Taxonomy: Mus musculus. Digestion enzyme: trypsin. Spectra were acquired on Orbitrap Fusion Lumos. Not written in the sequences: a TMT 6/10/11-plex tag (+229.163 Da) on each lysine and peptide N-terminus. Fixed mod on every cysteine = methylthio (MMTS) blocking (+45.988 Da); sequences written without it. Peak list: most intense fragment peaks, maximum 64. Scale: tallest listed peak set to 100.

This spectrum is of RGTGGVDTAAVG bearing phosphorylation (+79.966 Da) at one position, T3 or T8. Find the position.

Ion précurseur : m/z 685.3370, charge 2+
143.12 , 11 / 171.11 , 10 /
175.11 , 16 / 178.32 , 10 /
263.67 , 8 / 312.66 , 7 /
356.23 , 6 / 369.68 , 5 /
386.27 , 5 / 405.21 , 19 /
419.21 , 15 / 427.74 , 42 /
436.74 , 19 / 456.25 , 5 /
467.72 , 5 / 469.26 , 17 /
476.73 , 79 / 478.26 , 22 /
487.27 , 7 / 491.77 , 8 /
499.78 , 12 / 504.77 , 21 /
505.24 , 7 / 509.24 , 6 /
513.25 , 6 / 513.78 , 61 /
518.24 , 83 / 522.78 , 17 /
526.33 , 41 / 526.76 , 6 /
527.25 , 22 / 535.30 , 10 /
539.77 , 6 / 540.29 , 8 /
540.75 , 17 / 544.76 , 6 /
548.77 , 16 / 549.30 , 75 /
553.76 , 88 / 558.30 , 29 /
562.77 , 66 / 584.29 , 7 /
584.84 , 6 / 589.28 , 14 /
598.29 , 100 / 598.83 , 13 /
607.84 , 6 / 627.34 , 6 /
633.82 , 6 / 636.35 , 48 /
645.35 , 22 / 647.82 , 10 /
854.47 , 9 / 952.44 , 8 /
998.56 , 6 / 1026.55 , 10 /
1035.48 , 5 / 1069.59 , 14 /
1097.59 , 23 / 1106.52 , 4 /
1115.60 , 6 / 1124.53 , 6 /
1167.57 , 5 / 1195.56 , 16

ion(s): b6++ at 419.21, b7++ at 476.73 and b7 at 952.44 | fits: T3 | does not fit: T8. The position is T3, as in RGT[+79.9663]GGVDTAAVG.

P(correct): 0.99
Annotated peaks: 598.29 [b10++], 553.76 [b9-H2O++], 518.24 [b8-H2O++], 476.73 [b7++], 549.30 [b10-H3PO4++], 562.77 [b9++], 513.78 [b9-H3PO4++], 636.35 [precursor-H3PO4++], 427.74 [b7-H3PO4++], 526.33 [b3-H3PO4], 1097.59 [b10-H3PO4], 478.26 [b8-H3PO4++], 527.25 [b8++], 1195.56 [b10], 175.11 [y2], 419.21 [b6++], 589.28 [b10-H2O++], 598.83 [b11-H3PO4++], 143.12 [int(AV-CO)], 647.82 [b11++], 171.11 [int(AV)], 1026.55 [b9-H3PO4], 854.47 [b7-H3PO4], 952.44 [b7], 1124.53 [b9], 1167.57 [a10], 467.72 [b7-H2O++], 1035.48 [b8-H2O], 386.27 [b1], 1106.52 [b9-H2O]